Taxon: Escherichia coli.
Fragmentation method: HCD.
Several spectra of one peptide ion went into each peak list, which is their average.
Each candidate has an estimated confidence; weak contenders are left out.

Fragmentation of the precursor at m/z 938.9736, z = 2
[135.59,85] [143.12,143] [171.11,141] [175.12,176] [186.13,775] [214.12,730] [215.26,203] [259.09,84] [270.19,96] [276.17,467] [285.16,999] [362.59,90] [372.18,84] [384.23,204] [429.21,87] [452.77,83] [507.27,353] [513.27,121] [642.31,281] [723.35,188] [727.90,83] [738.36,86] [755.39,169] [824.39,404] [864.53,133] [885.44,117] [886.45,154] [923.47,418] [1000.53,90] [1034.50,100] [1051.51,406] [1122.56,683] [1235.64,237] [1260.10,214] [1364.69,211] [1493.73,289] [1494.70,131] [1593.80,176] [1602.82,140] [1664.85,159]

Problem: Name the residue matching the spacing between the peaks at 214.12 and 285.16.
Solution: The gap comes to 71.04. The residue that fits is alanine (A), residue mass 71.04.

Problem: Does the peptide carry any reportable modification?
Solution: Yes, modified as follows: carbamidomethylation on the N-terminus.

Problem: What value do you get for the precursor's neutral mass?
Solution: Using (m/z − 1.00728) × 2, the mass is 1875.933 Da.

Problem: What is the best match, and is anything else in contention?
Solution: (cam)-GVAVEELAQVTTDNFAR 99%

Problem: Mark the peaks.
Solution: internal VA-CO at 143.12, internal VA at 171.11, y1 at 175.12, a2 at 186.13, b2 at 214.12, internal EE at 259.09, internal VAV at 270.19, b3 at 285.16, internal EEL at 372.18, b4 at 384.23, y4 at 507.27, b5 at 513.27, b6 at 642.31, y6 at 723.35, y13-H2O++ at 738.36, b7 at 755.39, y7 at 824.39, y8 at 923.47, y9-NH3 at 1034.50, y9 at 1051.51, y10 at 1122.56, y11 at 1235.64, y12 at 1364.69, y13 at 1493.73